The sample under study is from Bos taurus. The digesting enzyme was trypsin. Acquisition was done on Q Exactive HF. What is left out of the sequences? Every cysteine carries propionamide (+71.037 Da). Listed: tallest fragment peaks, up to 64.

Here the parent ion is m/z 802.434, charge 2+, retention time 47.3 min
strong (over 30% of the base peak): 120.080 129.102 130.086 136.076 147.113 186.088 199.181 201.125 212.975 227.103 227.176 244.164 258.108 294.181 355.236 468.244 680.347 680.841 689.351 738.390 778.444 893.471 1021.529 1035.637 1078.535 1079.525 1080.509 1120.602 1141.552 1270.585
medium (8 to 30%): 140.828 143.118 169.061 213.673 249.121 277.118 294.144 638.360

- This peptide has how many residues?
  Number of residues: 13.

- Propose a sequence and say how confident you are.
  LLQEVQDENKLFK, 99%

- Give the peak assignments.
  {"199.181": "a2", "129.102": "y1-H2O", "147.113": "y1", "893.471": "y7", "1120.602": "y9", "689.351": "y11++", "227.176": "b2", "680.841": "y11-NH3++", "120.080": "Imm-F", "258.108": "internal QE", "778.444": "y6", "355.236": "b3", "294.181": "y2", "1021.529": "y8", "130.086": "y1-NH3", "680.347": "y11-H2O++"}

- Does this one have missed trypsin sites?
  Uncut after K10; total 1.

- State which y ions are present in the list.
  y1, y2, y6, y7, y8, y9 and y11.

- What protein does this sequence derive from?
  Kinectin 1 (KTN1, A0AAA9SFW6), residues 962 to 974.

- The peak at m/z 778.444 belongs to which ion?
  The peak at m/z 778.444 is the ion y6, which here means the last 6 residues (ENKLFK), charge 1+.